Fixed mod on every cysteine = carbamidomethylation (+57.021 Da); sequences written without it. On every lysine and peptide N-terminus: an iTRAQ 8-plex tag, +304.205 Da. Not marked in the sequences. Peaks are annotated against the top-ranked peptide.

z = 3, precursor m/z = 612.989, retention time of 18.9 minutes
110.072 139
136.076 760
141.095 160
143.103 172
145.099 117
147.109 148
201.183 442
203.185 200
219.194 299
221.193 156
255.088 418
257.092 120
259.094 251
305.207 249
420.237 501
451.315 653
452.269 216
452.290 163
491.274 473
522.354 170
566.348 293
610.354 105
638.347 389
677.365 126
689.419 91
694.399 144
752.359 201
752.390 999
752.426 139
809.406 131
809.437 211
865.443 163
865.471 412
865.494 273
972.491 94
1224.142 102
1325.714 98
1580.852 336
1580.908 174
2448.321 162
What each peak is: 451.32 (y1 +K) | 566.35 (y2 +D) | 694.40 (y3 +Q) | 809.44 (y4 +D) | 972.49 (y5 +Y) | 420.24 (b1 +D) | 491.27 (b2 +A) | 638.35 (b3 +F) | 752.39 (b4 +N) | 865.47 (b5 +L) | 677.37 (y3-NH3) | 610.35 (a3) | 136.08 (immonium Y)
Candidates, best first:
1) DAFNLYDQDK (0.99)
Modifications: only the fixed ones | Share of listed intensity explained: 49% | Cleavages seen: 9 of 9 | Measured neutral mass: 1835.945 Da | Residues the ladder does not order: none

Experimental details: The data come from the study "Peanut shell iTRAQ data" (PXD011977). Taxon: Arachis hypogaea. Sample conditions: run type: fraction series; material: shell; extract: high-pH reversed-phase peptide fraction; itraq channels: mixed treatment conditions. Digestion: trypsin. Mass spectrometer used: TripleTOF 5600.